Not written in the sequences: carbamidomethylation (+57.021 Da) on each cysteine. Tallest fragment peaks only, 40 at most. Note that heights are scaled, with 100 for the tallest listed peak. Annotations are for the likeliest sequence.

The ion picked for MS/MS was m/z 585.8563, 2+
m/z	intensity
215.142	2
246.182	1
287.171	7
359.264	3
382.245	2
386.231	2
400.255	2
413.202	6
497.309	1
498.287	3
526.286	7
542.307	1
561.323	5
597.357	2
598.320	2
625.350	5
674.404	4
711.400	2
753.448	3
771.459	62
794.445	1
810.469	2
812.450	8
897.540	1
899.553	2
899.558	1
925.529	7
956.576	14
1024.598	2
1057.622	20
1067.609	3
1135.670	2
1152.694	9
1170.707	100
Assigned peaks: [(246.182, "y2+"), (359.264, "y3+"), (561.323, "y5+"), (674.404, "y6+"), (771.459, "y7+"), (386.231, "y7++"), (899.558, "y8+"), (956.576, "y9+"), (1057.622, "y10+"), (215.142, "b2+"), (400.255, "b4+"), (497.309, "b5+"), (812.450, "b8+"), (925.529, "b9+"), (1024.598, "b10+"), (753.448, "y7-H2O+"), (382.245, "b4-H2O+"), (794.445, "b8-H2O+"), (897.540, "a9+"), (1170.707, "parent+"), (287.171, "internal-TGK"), (413.202, "internal-PLSD"), (526.286, "internal-PLSDL"), (625.350, "internal-PLSDLV")]
Peptide call: LTGKPLSDLVK
Reliability: secure, 99%
Matched intensity: 90%
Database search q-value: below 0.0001
Source protein: N-acetylglucosamine-6-phosphate deacetylase (Amuc_0948, B2UQP5)
Location: 324-334
Taxon: Akkermansia muciniphila

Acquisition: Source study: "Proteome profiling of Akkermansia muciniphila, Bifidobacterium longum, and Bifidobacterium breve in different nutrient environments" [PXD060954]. The specimen is from Akkermansia muciniphila ATCC BAA-835. The proteins underwent trypsin digestion. The peptides were measured on timsTOF Pro.